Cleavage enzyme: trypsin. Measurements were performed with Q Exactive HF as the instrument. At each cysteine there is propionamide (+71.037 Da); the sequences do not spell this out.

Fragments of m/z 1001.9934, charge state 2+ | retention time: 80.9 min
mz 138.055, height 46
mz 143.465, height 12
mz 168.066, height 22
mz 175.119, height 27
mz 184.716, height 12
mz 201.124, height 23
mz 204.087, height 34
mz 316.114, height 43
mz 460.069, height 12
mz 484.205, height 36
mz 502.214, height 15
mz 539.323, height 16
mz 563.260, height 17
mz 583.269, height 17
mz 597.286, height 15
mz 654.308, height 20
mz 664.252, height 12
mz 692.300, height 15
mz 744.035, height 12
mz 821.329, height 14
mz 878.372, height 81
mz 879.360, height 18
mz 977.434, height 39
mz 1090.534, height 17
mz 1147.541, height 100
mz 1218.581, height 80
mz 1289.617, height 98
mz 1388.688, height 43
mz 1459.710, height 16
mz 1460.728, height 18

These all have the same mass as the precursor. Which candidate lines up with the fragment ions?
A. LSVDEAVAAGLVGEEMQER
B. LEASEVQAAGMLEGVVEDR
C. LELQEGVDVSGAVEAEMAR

A, peptide LSVDEAVAAGLVGEEMQER.

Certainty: almost certain
Annotated peaks: 1147.541 (y10), 1289.617 (y12), 878.372 (y7), 1218.581 (y11), 316.114 (int DEA), 1388.688 (y13), 977.434 (y8), 175.119 (y1), 201.124 (b2), 563.260 (y4), 1090.534 (y9), 1459.710 (y14), 692.300 (y5), 597.286 (b6-H2O)